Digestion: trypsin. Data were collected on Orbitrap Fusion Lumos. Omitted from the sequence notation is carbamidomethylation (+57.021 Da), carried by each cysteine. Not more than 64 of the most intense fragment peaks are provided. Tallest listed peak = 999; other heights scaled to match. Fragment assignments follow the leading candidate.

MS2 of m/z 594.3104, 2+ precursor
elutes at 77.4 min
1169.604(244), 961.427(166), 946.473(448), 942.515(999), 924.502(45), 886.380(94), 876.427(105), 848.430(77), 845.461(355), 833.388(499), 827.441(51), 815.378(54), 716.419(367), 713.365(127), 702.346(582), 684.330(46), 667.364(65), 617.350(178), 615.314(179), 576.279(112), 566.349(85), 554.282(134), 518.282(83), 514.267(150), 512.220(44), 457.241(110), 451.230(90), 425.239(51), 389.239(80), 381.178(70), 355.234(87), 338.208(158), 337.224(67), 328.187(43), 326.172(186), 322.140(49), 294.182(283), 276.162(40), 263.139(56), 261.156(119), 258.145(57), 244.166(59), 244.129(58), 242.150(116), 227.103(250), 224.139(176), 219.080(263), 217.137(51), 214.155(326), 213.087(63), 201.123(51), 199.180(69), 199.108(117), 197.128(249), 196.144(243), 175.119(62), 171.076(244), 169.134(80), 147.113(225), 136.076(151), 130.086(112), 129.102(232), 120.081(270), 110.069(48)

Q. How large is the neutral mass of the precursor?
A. 1186.606 Da, which is the difference m/z − 1.00728 multiplied by 2.

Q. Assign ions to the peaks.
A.
y1+: 147.11
y2+: 294.18
y3+: 457.24
y4+: 514.27
y5+: 615.31
y6+: 702.35
y7+: 833.39
y8+: 946.47
b2+: 242.15
b3+: 355.23
y1-H2O+: 129.10
y1-NH3+: 130.09
y6-H2O+: 684.33
y7-H2O+: 815.38
b2-H2O+: 224.14
b3-H2O+: 337.22
b3-NH3+: 338.21
b7-H2O+: 713.37
b8-H2O+: 876.43
a2+: 214.16
int(MS): 219.08
int(TGY): 322.14
imm F: 120.08
imm Y: 136.08

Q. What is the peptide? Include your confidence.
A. QLLMSTGYFK, near certain